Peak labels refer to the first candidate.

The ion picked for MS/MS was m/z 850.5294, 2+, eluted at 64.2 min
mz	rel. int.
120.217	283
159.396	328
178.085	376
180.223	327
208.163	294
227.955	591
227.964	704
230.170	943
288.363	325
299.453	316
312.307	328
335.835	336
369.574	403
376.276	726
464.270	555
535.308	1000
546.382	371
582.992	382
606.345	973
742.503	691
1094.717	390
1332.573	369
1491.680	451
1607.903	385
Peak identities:
y1+ 376.276
y3+ 546.382
y5+ 742.503
y9+ 1094.717
b2+ 464.270
b3+ 535.308
b4+ 606.345
cleaved tag 230.170
Call: [+229.1629]-YAAAPLAAPVVAK[+229.1629] (secure)
Modifications: a TMT 6/10/11-plex tag on the N-terminus and a TMT 6/10/11-plex tag on K13 | Molecular formula: C75[13C]8H136N16[15N]2O19 | Mass error: +0.2 ppm | Share of listed intensity explained: 48% | Bonds covered: 6 of 12 | Observed mass: 1699.044 Da | Stretches of unproven order: Y1-A2, P5-A8, P9-V10, V11-A12

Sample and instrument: Source species: Drosophila melanogaster. The sample: material: embryos; time: 18-24 h after egg laying; extract: anti-HA immunoprecipitation; mixed conditions: BRWD3-HA IP and Oregon-R control IP, 3 replicates each. Digestion of the proteins employed trypsin. For these measurements the instrument was Orbitrap Fusion and fragmentation was done by HCD.